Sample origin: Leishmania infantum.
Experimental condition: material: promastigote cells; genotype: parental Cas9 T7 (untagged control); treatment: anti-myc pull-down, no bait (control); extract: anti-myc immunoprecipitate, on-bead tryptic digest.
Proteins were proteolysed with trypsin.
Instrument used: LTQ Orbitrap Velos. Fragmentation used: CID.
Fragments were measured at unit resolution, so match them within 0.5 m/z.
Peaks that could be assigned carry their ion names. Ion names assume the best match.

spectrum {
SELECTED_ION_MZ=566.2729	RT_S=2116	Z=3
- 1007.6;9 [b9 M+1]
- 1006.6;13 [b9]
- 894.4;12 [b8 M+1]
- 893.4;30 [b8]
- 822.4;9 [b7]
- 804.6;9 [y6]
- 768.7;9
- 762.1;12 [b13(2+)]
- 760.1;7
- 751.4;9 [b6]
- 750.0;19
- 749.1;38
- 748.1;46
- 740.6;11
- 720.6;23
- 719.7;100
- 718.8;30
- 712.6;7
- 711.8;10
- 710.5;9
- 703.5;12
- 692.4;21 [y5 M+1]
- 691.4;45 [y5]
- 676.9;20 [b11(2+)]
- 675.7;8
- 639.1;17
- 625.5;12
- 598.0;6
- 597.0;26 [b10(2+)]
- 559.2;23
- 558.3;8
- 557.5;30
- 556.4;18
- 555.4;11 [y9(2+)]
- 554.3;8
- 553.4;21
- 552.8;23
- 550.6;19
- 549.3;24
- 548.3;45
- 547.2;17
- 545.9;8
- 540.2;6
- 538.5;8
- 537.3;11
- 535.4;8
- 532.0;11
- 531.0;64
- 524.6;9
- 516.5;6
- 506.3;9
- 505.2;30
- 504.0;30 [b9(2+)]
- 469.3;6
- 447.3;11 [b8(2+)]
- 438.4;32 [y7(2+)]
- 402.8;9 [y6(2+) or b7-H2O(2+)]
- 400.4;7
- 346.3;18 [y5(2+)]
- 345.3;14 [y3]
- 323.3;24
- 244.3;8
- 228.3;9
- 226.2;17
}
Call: LSEEEYAALWC(cam)GLR (confidence 0.99)
Molecular formula: C75H113N19O24S
Error: +2.5 ppm
Cleavages seen: 8 of 13
Order taken from the database: L1-E5, G12-L13